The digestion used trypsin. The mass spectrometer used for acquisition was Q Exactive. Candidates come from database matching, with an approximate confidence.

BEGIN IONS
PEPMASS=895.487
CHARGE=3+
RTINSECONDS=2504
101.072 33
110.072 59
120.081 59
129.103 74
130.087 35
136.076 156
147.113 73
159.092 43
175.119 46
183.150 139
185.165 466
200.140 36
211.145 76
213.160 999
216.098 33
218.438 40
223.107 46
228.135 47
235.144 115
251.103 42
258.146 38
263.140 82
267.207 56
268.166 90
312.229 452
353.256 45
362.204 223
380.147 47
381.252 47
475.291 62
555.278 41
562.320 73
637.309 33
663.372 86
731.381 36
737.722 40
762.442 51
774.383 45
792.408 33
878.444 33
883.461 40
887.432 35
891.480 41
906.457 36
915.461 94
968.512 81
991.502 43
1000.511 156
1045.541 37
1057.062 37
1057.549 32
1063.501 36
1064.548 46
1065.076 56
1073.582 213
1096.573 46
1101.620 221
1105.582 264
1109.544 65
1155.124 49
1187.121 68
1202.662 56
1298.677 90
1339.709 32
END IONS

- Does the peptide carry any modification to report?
  Yep: oxidation on M13.

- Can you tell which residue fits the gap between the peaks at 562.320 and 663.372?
  The observed gap, 101.052, agrees with the residue mass of threonine (T), 101.048.

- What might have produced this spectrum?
  1. VIVYPIGIGQTGM(ox)HTPLEVTSISQK [confident]

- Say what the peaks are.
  [(101.072, "imm(Q)"), (110.072, "imm(H)"), (129.103, "y1-H2O+"), (130.087, "y1-NH3+"), (136.076, "imm(Y)"), (147.113, "y1+"), (183.150, "internal PI-CO"), (185.165, "a2+"), (211.145, "internal PI"), (213.160, "b2+"), (216.098, "internal SQ"), (228.135, "internal GIG"), (235.144, "internal VY-CO"), (258.146, "y2-NH3+"), (263.140, "internal VY"), (268.166, "internal PIG"), (312.229, "b3+"), (362.204, "y3+"), (381.252, "internal PIGI"), (475.291, "b4+"), (562.320, "y5+"), (663.372, "y6+"), (762.442, "y7+"), (792.408, "b15++"), (878.444, "y16-NH3++"), (883.461, "y17-CH4SO++"), (891.480, "y8+"), (906.457, "y17-H2O++"), (915.461, "y17++"), (968.512, "y19-CH4SO++"), (991.502, "y19-H2O++"), (1000.511, "y19++"), (1057.062, "y20++"), (1096.573, "b21-H2O++"), (1101.620, "y10+"), (1105.582, "b21++"), (1187.121, "y22++"), (1202.662, "y11+"), (1339.709, "y12+")]

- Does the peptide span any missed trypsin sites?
  Zero missed sites.

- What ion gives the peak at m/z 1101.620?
  The peak at m/z 1101.620 comes from y10+, that is, the last 10 residues (PLEVTSISQK), charge 1+.

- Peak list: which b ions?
  b2, b3, b4, b15 and b21.